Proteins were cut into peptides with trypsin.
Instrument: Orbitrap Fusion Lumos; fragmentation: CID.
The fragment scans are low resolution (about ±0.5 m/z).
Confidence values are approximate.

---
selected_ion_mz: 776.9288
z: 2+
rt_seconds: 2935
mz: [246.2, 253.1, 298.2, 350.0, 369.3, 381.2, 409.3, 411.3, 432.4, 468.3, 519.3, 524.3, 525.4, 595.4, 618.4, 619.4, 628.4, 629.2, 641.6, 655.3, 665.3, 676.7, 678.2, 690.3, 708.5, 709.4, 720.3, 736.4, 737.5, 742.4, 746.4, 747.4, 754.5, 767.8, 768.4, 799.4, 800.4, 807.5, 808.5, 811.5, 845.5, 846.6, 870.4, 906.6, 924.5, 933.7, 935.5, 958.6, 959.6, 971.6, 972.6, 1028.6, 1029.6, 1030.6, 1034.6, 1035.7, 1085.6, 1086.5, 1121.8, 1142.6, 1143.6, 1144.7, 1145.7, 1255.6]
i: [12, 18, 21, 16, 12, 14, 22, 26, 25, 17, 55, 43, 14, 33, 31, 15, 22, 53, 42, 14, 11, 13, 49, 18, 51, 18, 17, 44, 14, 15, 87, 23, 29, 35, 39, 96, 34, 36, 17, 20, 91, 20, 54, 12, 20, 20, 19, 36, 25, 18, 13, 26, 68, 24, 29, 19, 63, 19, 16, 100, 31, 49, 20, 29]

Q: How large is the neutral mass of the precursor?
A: Taking the proton mass 1.00728 off the m/z and then multiplying by 2 gives 1551.843 Da.

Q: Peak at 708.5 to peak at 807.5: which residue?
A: Subtraction gives 99.0, which matches the residue mass of valine (V) (99.1).

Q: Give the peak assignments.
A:
381.2  a4
409.3  b4
432.4  y4
468.3  b9^2
519.3  y5
524.3  b5
525.4  b5 M+1
595.4  b6
618.4  y6
619.4  y6 M+1
641.6  y12^2
708.5  b7
709.4  b7 M+1
746.4  y7
747.4  y7 M+1
767.8  prec-H2O^2
807.5  b8
808.5  b8 M+1
845.5  y8
846.6  y8 M+1
935.5  b9
958.6  y9
959.6  y9 M+1
1029.6  y10
1030.6  y10 M+1
1034.6  b10
1035.7  b10 M+1
1144.7  y11
1145.7  y11 M+1

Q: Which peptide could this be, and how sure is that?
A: LSAHDALVQVSGSLR 99%

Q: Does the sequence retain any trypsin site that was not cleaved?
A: No, none.

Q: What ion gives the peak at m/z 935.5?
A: The signal at m/z 935.5 corresponds to b9, namely the first 9 residues (LSAHDALVQ), charge 1+.

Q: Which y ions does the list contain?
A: y4, y5, y6, y7, y8, y9, y10, y11 and y12.

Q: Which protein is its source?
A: Fumarate hydratase class II (fumC, U1FE75), residues 270 to 284.